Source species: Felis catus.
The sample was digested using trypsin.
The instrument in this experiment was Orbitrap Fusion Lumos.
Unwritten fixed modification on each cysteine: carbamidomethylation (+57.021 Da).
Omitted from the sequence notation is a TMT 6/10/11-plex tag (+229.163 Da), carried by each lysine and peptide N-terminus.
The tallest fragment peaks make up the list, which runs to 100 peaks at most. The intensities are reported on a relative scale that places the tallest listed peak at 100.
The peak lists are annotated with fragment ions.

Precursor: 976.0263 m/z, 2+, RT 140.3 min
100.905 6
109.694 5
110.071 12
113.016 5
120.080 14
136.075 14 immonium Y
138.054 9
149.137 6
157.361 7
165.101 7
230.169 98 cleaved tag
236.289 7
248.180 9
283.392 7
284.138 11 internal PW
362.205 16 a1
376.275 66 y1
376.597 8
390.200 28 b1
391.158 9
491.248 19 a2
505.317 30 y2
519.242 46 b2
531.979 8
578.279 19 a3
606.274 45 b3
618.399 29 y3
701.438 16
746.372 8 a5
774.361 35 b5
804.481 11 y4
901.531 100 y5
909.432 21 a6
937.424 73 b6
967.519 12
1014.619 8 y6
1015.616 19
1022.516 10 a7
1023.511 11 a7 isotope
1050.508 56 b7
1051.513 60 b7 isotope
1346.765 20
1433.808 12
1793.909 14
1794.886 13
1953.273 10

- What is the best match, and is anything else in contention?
  1. CESPAYLPWLEK (confidence 0.99)

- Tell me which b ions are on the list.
  b1, b2, b3, b5, b6 and b7.

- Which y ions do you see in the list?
  y1, y2, y3, y4, y5 and y6.

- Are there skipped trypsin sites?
  None present.

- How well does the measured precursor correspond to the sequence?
  Calc. m/z 976.0236, error +2.8 ppm.